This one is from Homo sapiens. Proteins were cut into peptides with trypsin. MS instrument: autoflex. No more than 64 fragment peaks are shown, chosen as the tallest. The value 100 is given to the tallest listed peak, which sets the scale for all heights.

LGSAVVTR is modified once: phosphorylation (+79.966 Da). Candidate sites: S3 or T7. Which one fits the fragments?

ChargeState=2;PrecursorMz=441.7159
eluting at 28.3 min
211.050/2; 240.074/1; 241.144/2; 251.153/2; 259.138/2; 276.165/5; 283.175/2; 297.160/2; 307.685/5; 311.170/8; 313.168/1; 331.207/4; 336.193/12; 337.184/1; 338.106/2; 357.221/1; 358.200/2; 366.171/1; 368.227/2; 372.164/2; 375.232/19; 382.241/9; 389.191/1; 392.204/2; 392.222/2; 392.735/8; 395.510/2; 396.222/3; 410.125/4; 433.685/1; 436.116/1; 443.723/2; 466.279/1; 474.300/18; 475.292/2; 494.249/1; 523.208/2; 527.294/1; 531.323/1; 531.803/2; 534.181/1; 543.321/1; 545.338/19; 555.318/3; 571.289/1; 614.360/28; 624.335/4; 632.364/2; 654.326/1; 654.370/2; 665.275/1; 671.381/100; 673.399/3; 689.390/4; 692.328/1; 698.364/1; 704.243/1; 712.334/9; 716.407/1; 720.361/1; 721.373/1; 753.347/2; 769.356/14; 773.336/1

site: S3 | peptide: LGS[Phospho]AVVTR. Ion(s) y3 at 375.232, y4 at 474.300 and y5 at 545.338: match for S3, no match for T7.

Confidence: 90%
Peak assignments:
* 259.138 = y2-17
* 276.165 = y2
* 307.685 = y6-98^2
* 311.170 = b4-98
* 336.193 = y7-98^2
* 338.106 = b3
* 357.221 = y3-18
* 375.232 = y3
* 392.735 = prec-98^2
* 474.300 = y4
* 545.338 = y5
* 614.360 = y6-98
* 671.381 = y7-98
* 712.334 = y6
* 769.356 = y7